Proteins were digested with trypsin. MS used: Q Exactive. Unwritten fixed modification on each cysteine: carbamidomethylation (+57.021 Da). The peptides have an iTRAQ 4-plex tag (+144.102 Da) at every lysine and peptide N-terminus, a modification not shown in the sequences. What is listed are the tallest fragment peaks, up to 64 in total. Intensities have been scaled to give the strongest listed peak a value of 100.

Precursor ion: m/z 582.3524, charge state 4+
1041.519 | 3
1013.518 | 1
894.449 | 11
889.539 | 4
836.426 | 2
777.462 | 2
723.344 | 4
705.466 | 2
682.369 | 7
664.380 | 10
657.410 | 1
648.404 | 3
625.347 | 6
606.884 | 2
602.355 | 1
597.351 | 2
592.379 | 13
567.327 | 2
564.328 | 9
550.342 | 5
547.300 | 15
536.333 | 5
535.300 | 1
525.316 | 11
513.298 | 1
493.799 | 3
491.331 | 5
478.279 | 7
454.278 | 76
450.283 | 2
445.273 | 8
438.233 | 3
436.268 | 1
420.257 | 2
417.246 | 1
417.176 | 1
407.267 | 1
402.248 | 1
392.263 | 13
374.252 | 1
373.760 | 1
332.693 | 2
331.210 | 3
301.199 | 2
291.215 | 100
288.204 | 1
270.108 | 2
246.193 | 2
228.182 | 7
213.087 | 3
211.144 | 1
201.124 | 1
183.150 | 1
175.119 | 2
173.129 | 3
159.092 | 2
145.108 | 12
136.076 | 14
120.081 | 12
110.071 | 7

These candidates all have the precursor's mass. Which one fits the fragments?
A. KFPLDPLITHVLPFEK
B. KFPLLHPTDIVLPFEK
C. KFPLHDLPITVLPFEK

A

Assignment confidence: 99%
Labelled peaks:
291.215 y1
145.108 tag ion
120.081 immonium F
664.380 y4
445.273 b5++
110.071 immonium H
478.279 y15++++
550.342 b7++
889.539 b5
493.799 b6++
648.404 b9-H2O++
420.257 y2
567.327 y3
777.462 y5
606.884 b8++
332.693 y4++
657.410 b9++
417.246 y13++++
402.248 y2-H2O
436.268 b5-H2O++